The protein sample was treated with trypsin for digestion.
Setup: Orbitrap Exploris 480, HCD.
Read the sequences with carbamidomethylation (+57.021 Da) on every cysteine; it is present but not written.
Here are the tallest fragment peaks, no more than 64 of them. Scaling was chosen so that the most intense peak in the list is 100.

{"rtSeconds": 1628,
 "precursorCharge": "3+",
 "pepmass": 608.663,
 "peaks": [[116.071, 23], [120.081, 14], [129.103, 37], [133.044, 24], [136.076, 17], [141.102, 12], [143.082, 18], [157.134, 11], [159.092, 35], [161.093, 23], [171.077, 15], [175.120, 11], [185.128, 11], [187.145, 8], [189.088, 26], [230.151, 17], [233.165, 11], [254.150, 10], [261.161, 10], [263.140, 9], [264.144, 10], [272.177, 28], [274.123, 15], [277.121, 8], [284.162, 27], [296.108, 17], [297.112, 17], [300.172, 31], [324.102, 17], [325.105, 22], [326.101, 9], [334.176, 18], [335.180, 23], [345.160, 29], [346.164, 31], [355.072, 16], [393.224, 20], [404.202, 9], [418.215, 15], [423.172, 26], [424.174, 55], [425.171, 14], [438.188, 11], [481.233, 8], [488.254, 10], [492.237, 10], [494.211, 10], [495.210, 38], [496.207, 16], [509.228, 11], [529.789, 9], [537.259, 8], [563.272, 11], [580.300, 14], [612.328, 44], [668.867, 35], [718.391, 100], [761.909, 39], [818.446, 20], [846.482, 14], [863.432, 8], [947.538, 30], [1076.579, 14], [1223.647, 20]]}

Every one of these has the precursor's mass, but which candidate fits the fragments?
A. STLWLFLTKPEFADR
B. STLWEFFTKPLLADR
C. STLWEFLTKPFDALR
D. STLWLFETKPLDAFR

D

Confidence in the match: near certain, 99%
Assigned peaks: y1 = 175.120; y3 = 393.224; y6 = 718.391; y7 = 846.482; y8 = 947.538; y9 = 1076.579; y10 = 1223.647; y10 2+ = 612.328; y11 2+ = 668.867; y12 2+ = 761.909; y13 2+ = 818.446; b2 = 189.088; b4 = 488.254; y9-H2O 2+ = 529.789; b2-H2O = 171.077; b3-H2O = 284.162; a2 = 161.093; imm(F) = 120.081; imm(W) = 159.092